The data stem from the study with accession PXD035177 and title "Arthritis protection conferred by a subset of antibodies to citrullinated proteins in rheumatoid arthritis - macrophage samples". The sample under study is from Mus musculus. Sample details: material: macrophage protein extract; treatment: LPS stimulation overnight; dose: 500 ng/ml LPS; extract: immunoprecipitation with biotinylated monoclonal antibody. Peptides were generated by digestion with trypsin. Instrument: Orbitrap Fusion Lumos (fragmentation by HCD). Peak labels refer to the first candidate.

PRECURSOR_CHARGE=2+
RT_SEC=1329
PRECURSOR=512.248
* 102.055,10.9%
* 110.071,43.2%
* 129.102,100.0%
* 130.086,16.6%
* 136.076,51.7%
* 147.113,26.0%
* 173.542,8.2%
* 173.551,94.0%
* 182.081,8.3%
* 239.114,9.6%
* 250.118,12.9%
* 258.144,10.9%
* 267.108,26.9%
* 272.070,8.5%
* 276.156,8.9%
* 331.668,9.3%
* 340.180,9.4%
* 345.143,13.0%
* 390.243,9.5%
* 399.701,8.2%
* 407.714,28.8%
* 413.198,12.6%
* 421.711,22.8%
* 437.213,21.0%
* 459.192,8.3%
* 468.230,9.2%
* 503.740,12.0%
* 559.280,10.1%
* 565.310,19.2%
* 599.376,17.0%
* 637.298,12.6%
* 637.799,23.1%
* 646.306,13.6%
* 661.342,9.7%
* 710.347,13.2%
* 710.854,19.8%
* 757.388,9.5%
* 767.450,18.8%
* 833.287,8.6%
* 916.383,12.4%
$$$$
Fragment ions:
182.081	y1
345.143	y2
459.192	y3
757.388	y6
267.108	b2
437.213	b4
565.310	b5
340.180	b6(2+)
421.711	b7(2+)
661.342	b6-H2O
331.668	b6-NH3(2+)
413.198	b7-NH3(2+)
239.114	a2
503.740	p-NH3(2+)
102.055	immonium E
110.071	immonium H
136.076	immonium Y
Best match: HEGLKNYY
Confidence: secure, 98%
Modified residues: none; Elemental formula: C47H66N12O14; Bonds covered: 5 of 7; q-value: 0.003; Cleavage: one end was not made by the enzyme; Order taken from the database: H1-E2, G3-L4